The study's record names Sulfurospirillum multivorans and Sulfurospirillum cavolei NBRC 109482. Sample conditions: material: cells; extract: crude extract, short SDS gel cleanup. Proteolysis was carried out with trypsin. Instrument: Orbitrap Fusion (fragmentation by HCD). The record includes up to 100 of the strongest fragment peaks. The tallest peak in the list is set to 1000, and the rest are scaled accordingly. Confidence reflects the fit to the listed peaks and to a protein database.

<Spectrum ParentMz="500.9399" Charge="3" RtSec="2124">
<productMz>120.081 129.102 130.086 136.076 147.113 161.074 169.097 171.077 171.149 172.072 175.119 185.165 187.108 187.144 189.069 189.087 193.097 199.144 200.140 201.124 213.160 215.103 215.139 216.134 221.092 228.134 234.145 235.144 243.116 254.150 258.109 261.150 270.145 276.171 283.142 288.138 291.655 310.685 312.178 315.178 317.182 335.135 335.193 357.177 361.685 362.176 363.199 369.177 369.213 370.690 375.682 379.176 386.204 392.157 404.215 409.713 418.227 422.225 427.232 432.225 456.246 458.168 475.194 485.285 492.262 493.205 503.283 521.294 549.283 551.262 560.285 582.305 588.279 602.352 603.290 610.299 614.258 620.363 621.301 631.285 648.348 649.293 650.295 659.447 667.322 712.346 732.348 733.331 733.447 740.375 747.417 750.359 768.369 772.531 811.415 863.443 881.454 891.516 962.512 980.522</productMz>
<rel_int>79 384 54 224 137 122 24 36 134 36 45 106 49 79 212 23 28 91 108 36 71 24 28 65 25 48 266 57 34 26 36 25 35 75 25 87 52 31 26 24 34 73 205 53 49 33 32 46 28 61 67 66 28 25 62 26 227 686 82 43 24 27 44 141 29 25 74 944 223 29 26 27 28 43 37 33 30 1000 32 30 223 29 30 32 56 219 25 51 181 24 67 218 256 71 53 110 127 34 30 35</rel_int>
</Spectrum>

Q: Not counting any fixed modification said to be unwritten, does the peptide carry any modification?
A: No, there is none to report.

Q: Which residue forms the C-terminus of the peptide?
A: K, that is, lysine.

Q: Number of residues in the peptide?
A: 14 amino acid residues.

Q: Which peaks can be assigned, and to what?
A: 147.113: y1 +K, 234.145: y2 +S, 335.193: y3 +T, 422.225: y4 +S, 521.294: y5 +V, 261.150: y5^2, 620.363: y6 +V, 310.685: y6^2, 733.447: y7 +I, 891.516: y9 +GT, 276.171: b2 +FK, 610.299: b5 +NGY, 667.322: b6 +G, 768.369: b7 +T, 881.454: b8 +I, 980.522: b9 +V, 129.102: y1-H2O, 130.086: y1-NH3, 216.134: y2-H2O, 317.182: y3-H2O, 404.215: y4-H2O, 503.283: y5-H2O, 602.352: y6-H2O, 650.295: b6-NH3, 750.359: b7-H2O, 375.682: b7-H2O^2, 863.443: b8-H2O, 432.225: b8-H2O^2, 962.512: b9-H2O, 582.305: a5, 740.375: a7, 169.097: internal VS-H2O, 171.077: internal ST-H2O, 171.149: internal VV-CO, 172.072: internal NG, 185.165: internal IV-CO, 187.108: internal VS, 187.144: internal TI-CO, 189.087: internal ST, 193.097: internal GY-CO, 199.144: internal VV, 213.160: internal IV, 215.139: internal TI, 221.092: internal GY, 335.135: internal NGY, 392.157: internal NGYG, 120.081: imm F, 136.076: imm Y

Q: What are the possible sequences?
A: FKNGYGTIVVSTSK
Reliability: 0.99

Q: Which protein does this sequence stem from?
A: Small ribosomal subunit protein uS8 (rpsH, A0AA86AQM2, Sulfurospirillum multivorans), residues 96 to 109.